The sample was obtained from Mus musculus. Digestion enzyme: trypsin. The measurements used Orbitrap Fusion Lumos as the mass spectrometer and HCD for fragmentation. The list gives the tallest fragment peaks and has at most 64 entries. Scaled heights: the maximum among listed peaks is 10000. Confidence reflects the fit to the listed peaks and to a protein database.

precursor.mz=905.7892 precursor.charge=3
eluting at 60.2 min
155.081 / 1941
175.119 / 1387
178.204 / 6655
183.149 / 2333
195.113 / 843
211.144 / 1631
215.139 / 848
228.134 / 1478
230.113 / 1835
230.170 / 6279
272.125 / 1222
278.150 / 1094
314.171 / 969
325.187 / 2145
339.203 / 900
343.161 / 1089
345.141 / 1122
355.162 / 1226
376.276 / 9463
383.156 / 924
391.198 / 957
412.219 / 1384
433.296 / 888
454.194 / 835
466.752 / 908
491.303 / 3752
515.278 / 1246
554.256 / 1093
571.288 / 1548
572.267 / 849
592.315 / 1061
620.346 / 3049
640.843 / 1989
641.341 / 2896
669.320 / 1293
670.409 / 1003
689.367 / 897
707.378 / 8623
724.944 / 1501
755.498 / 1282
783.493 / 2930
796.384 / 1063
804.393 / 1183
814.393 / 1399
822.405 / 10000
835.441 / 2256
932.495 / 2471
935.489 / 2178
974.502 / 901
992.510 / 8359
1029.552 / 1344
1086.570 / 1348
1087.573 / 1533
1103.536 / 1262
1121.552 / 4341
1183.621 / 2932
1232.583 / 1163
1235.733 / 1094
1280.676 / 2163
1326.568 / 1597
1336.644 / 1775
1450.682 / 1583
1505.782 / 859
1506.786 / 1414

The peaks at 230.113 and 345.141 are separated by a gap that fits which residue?
The gap amounts to 115.028; the matching residue is aspartate (D) at residue mass 115.027.

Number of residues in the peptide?
Number of residues: 23.

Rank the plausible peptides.
TQDGVALEIQPLNSQEGLDSEDK[TMT6plex] (secure)

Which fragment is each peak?
822.405  y5
376.276  y1
707.378  y4
992.510  y7
230.170  intact tag
1121.552  y8
491.303  y2
620.346  y3
183.149  int. PL-CO
935.489  y6
325.187  int. PLN
230.113  b2
1336.644  y10
211.144  int. PL
1450.682  y11
228.134  int. LN
814.393  b8
412.219  int. PLNS
669.320  int. PLNSQE
1103.536  y8-H2O
272.125  int. DGV
804.393  y5-H2O
1232.583  y9-NH3
345.141  b3
554.256  b6-H2O
343.161  int. DGVA
796.384  b8-H2O
314.171  int. ALE
974.502  y7-H2O
339.203  int. IQP
689.367  y4-H2O
572.267  b6